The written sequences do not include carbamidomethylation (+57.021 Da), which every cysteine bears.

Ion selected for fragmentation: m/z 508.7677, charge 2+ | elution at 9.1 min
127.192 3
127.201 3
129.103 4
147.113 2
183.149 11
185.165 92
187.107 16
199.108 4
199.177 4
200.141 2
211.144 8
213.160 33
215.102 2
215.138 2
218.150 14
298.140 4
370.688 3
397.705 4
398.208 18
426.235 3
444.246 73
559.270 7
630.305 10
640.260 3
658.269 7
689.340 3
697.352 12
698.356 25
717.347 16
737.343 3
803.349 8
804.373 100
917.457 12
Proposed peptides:
1. VLSSADPEAK (prob. 99%)
Elemental formula: C43H73N11O17 | Theoretical neutral mass: 1015.5186 Da | Precursor mass error: +2.2 ppm | Explained intensity: 73% | Cleavages seen: 8 of 9 | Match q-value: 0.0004 | Neutral mass: 1015.521 Da
Peak assignments: 147.113 [y1 +K] | 218.150 [y2 +A] | 444.246 [y4 +PE] | 559.270 [y5 +D] | 630.305 [y6 +A] | 717.347 [y7 +S] | 804.373 [y8 +S] | 917.457 [y9 +L] | 213.160 [b2 +VL] | 129.103 [y1-H2O] | 200.141 [y2-H2O] | 426.235 [y4-H2O] | 185.165 [a2] | 298.140 [int. PEA]

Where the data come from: Digestion protease: trypsin. Fragmentation: HCD.